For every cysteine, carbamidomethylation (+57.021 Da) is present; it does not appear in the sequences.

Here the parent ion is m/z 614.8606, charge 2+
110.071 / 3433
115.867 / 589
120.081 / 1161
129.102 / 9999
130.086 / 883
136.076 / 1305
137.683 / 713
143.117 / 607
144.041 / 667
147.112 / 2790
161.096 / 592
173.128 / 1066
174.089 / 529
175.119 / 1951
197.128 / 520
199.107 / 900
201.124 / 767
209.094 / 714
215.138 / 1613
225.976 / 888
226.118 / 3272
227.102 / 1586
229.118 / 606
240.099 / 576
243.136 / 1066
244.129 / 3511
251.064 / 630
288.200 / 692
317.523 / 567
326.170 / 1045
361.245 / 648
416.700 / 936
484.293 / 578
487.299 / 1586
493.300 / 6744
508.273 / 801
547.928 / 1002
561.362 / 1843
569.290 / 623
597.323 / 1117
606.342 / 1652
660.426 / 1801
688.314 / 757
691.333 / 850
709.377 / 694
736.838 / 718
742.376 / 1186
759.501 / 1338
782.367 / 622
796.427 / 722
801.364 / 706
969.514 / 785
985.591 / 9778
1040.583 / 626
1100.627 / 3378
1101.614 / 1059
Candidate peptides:
#1 KDPEVVTVTLK (almost certain, 99%)
Explained intensity: 65%
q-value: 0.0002
Protein match: Afadin (afdna, A0A8D3DPR9)
Residues: 974-984
Protein's organism: Scophthalmus maximus
Neutral mass: 1227.707 Da
Labelled peaks: 129.102: y1-H2O, 130.086: y1-NH3, 147.112: y1, 173.128: VT-CO internal, 197.128: TL-H2O internal, 201.124: VT internal, 215.138: TL internal, 226.118: b2-H2O, 227.102: b2-NH3, 229.118: EV internal, 244.129: b2, 326.170: b6-NH3^2, 361.245: y3, 484.293: y9-H2O^2, 493.300: y9^2, 561.362: y5, 569.290: b5, 606.342: precursor-NH3^2, 660.426: y6, 759.501: y7, 969.514: b9, 985.591: y9, 1100.627: y10

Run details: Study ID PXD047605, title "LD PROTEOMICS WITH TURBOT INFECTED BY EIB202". Origin (species): Scophthalmus maximus. Experimental condition: material: liver lipid droplets; time: 48 hours post-injection; treatment: PBS injection (control). Proteins were subjected to digestion with trypsin. The measurements used Q Exactive HF as the mass spectrometer and HCD for fragmentation.